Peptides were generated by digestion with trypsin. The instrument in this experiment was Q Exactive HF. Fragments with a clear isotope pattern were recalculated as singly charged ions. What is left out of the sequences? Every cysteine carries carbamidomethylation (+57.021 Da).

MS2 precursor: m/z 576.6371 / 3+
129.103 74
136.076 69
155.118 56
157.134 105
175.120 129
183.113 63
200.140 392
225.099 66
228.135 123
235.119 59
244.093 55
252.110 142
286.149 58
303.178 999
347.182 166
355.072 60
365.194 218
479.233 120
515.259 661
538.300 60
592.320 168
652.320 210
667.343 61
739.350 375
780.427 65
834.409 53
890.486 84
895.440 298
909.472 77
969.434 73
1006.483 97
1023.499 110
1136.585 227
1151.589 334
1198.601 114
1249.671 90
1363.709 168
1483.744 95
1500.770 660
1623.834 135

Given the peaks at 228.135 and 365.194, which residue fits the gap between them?
Observed difference: 137.059. Matching residue: histidine (H). Residue mass: 137.059.

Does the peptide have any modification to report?
No modifications to list.

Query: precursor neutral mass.
1726.889 Da, where the mass equals 3 times (m/z − 1.00728).

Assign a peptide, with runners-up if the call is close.
  NIHNILQGVSHPDQR	0.99

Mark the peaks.
y1	175.12
a2	200.14
SH internal	225.10
b2	228.14
HP internal	235.12
DQ internal	244.09
HN internal	252.11
y2-NH3	286.15
y2	303.18
b3-H2O	347.18
b3	365.19
b4	479.23
y4	515.26
b5	592.32
y5	652.32
y6	739.35
b8	890.49
y8	895.44
y9	1023.50
y10	1136.59
y11	1249.67
y12	1363.71
y13-NH3	1483.74
y13	1500.77